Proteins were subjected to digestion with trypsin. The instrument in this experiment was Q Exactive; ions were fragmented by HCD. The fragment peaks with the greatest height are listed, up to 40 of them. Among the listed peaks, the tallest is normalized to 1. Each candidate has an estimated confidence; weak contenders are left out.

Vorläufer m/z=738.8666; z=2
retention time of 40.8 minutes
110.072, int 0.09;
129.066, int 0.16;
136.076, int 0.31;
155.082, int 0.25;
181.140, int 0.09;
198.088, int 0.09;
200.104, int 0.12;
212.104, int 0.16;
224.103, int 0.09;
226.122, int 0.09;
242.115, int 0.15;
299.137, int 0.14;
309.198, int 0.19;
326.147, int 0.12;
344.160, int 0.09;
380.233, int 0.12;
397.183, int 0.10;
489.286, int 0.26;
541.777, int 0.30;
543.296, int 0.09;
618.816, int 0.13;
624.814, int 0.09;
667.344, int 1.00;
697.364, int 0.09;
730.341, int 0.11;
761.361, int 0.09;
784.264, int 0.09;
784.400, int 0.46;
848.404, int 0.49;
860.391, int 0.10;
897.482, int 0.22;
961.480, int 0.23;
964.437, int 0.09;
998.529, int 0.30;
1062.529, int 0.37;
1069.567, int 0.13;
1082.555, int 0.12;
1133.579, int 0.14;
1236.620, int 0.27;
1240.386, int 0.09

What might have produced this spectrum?
AGAGSATLSM[Oxidation]AYAGAR[Label:13C(6)]
Estimated confidence: 99%
Close rivals: none

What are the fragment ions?
848.404,y8
784.400,y8-CH4SO
1062.529,y10
136.076,immonium Y
961.480,y9
309.198,y3
129.066,b2
1133.579,y11
1069.567,y11-CH4SO
380.233,y4
200.104,b3
326.147,b5-H2O
730.341,precursor-NH3^2
397.183,b6-H2O
761.361,y7
181.140,y1
344.160,b5
543.296,y5

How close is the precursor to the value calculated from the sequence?
The calculated m/z is 738.8640, so the error is +3.5 ppm.

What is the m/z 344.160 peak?
Peak at m/z 344.160, assigned b5: the first 5 residues (AGAGS), charge 1+.

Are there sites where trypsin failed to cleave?
Zero missed sites.